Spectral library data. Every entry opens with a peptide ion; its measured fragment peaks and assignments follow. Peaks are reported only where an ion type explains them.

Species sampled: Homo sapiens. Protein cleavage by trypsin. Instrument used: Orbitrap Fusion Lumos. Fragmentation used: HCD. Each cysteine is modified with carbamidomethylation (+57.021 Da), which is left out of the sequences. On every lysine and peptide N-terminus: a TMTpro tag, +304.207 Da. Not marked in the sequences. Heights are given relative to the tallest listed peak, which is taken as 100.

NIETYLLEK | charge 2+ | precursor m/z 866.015
419.258 [71] (b1+)
451.320 [89] (y1+)
580.363 [58] (y2+)
661.385 [66] (b3+)
693.447 [59] (y3+)
762.432 [59] (b4+)
925.495 [66] (b5+)
1038.579 [100] (b6+)
1151.661 [74] (b7+)
1280.706 [53] (b8+)
Assignment confidence: good, 90%

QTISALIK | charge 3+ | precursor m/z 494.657
159.076 [2] (int(SA))
199.180 [7] (int(LI-CO))
227.175 [1] (int(LI))
272.160 [3] (int(ISA))
282.706 [3] (y2++)
305.214 [6] (intact tag)
405.278 [2] (a1+)
433.273 [30] (b1+)
451.320 [100] (y1+)
506.326 [3] (a2+)
516.310 [12] (b2-H2O+)
534.321 [52] (b2+)
564.404 [64] (y2+)
619.410 [4] (a3+)
629.395 [3] (b3-H2O+)
647.405 [14] (b3+)
677.488 [11] (y3+)
706.442 [1] (a4+)
716.426 [30] (b4-H2O+)
734.437 [23] (b4+)
748.525 [4] (y4+)
777.479 [4] (a5+)
787.464 [13] (b5-H2O+)
805.474 [42] (b5+)
835.557 [8] (y5+)
890.562 [2] (a6+)
918.558 [12] (b6+)
Assignment confidence: firm, 99%